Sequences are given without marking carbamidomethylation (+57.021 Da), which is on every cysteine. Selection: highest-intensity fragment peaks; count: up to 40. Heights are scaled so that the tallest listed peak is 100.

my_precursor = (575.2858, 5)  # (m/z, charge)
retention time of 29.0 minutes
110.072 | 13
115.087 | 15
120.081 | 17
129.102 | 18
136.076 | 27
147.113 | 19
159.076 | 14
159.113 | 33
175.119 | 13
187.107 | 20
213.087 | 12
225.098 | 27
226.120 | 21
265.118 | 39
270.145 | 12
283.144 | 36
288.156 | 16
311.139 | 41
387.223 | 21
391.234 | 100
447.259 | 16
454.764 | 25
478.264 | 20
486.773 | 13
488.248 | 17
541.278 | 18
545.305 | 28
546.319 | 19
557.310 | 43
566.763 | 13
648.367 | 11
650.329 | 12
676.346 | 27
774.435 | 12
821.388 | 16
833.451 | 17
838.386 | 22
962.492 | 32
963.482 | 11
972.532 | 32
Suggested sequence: SHIDIIHGHAAFTCDPQPTVEVN[Deamidated]GKK
Confidence: moderate, 80%
Other contenders: anything else - very low, 20%
Interpreted peaks: [(110.072, "immonium H"), (120.081, "immonium F"), (129.102, "y1-H2O"), (147.113, "y1"), (225.098, "b2"), (447.259, "y4"), (478.264, "y9-NH3^2"), (486.773, "y9^2"), (541.278, "b10^2"), (546.319, "y5"), (650.329, "b12^2"), (774.435, "y7"), (838.386, "b15^2"), (972.532, "y9")]

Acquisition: Sampled organism(s): Bos taurus. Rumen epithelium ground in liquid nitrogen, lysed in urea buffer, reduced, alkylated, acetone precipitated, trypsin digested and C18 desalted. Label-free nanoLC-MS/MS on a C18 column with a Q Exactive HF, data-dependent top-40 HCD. Sample conditions: strain: Holstein; material: rumen epithelium. Digest: trypsin. Peptides were fragmented with HCD and the spectra were recorded on Q Exactive HF.